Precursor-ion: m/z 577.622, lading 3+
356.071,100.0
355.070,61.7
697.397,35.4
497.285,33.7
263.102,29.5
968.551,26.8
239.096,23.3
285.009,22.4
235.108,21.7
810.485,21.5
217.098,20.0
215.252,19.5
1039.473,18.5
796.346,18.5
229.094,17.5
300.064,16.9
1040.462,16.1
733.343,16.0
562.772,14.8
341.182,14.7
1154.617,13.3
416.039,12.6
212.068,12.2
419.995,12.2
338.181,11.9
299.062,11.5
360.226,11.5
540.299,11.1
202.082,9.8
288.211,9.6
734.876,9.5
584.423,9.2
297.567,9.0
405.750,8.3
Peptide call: FDNNSGQSAIK[Lactyl]HNVK
Match confidence: toss-up
Neutral mass: 1729.844 Da
Fragment annotation:
360.226  y3
497.285  y4
697.397  y5
810.485  y6
405.750  y6^2
968.551  y8
734.876  y13^2
263.102  b2
540.299  y9-NH3^2
235.108  a2

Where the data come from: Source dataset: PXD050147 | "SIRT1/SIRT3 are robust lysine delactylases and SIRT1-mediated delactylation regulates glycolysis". Biological source: Homo sapiens. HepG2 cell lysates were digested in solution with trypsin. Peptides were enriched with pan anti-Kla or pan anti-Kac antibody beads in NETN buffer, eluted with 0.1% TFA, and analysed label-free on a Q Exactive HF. Experimental condition: strain: HepG2; material: cells; health: hepatoblastoma; genotype: wild type; extract: lysine lactylation peptide enrichment (pan anti-Kla). The proteins underwent trypsin digestion. Instrument = Q Exactive HF; fragmentation = HCD.